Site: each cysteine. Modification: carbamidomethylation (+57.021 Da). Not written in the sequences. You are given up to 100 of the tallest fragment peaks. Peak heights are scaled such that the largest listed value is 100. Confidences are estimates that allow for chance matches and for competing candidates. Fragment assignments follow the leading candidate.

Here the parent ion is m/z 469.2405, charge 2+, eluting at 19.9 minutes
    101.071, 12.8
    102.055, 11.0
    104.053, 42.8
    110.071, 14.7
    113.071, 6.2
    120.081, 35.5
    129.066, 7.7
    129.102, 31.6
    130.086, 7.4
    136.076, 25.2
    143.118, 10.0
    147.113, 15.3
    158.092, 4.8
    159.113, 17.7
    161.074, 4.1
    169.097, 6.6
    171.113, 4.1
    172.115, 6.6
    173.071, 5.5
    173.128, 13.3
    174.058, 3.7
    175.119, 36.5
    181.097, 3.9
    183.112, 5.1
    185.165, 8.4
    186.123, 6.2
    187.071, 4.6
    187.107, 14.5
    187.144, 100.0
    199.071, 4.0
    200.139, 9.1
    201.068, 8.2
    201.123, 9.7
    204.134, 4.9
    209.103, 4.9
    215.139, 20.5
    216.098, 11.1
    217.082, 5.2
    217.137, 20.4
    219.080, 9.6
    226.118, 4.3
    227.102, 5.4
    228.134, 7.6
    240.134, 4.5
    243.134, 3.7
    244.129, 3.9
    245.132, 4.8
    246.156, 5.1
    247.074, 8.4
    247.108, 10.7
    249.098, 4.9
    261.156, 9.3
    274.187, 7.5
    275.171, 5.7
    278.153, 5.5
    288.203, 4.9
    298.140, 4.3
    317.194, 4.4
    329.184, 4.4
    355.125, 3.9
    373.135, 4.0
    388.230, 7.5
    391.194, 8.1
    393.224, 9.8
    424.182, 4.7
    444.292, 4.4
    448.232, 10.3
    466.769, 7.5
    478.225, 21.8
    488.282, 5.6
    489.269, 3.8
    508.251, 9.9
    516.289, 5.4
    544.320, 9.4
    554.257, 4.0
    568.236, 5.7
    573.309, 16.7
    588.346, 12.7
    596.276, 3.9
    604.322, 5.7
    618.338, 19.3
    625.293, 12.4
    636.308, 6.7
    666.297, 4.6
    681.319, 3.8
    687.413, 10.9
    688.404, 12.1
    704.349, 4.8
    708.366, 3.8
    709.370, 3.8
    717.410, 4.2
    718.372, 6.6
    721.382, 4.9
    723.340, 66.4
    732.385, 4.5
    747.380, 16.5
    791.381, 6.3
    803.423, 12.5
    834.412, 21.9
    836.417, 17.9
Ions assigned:
175.119	y1 +R
246.156	y2 +A
393.224	y3 +F
508.251	y4 +D
636.308	y5 +Q
723.340	y6 +S
215.139	b2 +TL
158.092	y1-17
187.144	a2
329.184	LSQ internal
101.071	immonium Q
120.081	immonium F
Candidates: {"TLSQDFAR": "99%"}
Modified residues: none
Precursor mass error: -0.1 ppm
Backbone bonds with an ion: 6 of 7
From protein: Ribosomal RNA large subunit methyltransferase K/L (rlmL, Q8XDB2)

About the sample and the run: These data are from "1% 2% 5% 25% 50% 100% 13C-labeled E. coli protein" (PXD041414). This sample is of Escherichia coli origin. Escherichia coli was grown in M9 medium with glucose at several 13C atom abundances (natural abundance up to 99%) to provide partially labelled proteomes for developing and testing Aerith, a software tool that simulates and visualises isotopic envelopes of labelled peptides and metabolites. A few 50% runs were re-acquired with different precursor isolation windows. Conditions of this sample: material: cells; medium: M9 minimal medium with glucose; extract: TCA-acetone protein extract, FASP tryptic digest; treatment: 13C-glucose labelling; dose: 5% 13C atom abundance. The digest was prepared with trypsin. Spectra were recorded on Orbitrap Fusion using HCD fragmentation.